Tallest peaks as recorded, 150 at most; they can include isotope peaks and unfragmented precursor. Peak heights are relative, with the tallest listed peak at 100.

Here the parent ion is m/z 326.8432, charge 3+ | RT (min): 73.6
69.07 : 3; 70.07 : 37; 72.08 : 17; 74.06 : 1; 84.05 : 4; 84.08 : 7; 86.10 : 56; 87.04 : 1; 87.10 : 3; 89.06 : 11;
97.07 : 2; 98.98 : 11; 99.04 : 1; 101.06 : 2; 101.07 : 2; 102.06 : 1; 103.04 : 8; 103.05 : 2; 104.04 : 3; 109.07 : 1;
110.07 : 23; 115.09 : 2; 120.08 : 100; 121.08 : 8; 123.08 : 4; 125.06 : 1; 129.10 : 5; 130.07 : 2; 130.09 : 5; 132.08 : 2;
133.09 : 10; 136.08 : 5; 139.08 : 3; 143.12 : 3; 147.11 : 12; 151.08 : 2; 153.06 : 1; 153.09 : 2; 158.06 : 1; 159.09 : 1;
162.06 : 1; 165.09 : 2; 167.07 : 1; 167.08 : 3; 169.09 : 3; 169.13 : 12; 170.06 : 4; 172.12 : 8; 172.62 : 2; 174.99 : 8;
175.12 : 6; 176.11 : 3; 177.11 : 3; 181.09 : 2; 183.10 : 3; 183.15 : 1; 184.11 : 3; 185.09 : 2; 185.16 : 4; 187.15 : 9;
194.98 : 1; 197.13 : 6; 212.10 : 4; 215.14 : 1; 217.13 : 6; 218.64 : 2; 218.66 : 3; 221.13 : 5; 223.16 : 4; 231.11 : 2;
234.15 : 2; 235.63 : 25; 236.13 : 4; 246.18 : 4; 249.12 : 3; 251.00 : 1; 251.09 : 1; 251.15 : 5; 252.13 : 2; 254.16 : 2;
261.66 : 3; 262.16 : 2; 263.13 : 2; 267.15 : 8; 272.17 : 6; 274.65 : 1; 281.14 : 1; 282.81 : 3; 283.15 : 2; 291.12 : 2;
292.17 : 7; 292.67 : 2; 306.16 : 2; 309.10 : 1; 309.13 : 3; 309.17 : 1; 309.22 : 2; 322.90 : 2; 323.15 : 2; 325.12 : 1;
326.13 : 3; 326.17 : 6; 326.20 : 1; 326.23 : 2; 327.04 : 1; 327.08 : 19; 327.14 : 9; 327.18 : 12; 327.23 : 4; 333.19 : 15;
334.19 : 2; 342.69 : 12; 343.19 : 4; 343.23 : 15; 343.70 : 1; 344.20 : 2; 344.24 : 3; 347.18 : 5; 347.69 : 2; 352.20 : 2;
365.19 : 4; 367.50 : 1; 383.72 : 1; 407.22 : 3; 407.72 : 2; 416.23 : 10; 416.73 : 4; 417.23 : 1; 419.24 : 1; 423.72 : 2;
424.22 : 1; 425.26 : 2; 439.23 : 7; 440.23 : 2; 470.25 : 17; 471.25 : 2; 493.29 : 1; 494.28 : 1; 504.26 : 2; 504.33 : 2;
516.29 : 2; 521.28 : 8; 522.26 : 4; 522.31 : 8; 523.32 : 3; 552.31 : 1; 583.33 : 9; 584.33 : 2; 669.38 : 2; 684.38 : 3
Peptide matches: {"FFTLHGTR": 0.99}
Molecular formula: C46H67N13O11
Intensity explained: 45%
Bond coverage: 6 of 7
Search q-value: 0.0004
What each peak is: 74.06 [imm T]; 86.10 [imm L/I]; 87.10 [imm L/I M+1]; 110.07 [imm H]; 120.08 [imm F]; 121.08 [imm F M+1]; 175.12 [y1]; 187.15 [internal TL-CO]; 197.13 [internal TL-H2O]; 215.14 [internal TL]; 221.13 [internal FT-CO]; 223.16 [internal LH-CO]; 231.11 [internal FT-H2O]; 235.63 [y4++]; 236.13 [y4++ M+1]; 249.12 [internal FT]; 251.15 [internal LH]; 267.15 [a2]; 292.17 [y5++]; 292.67 [y5++ M+1]; 333.19 [y3]; 334.19 [internal TLH-H2O]; 342.69 [y6++]; 343.19 [y6++ M+1]; 343.70 [y6++ M+2]; 352.20 [internal TLH]; 407.22 [y7-H2O++]; 407.72 [y7-H2O++ M+1]; 416.23 [y7++]; 416.73 [y7++ M+1]; 417.23 [y7++ M+2]; 470.25 [y4]; 471.25 [y4 M+1]; 583.33 [y5]; 584.33 [y5 M+1]; 684.38 [y6]

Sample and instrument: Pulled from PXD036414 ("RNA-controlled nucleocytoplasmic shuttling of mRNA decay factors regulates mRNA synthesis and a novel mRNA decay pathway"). organism=Saccharomyces cerevisiae. Experimental condition: treatment: anti-FLAG pull-down (bait Xrn1-FLAG); extract: SDS-PAGE in-gel tryptic digest. Digestion was done with trypsin. Instrument: Q Exactive, HCD.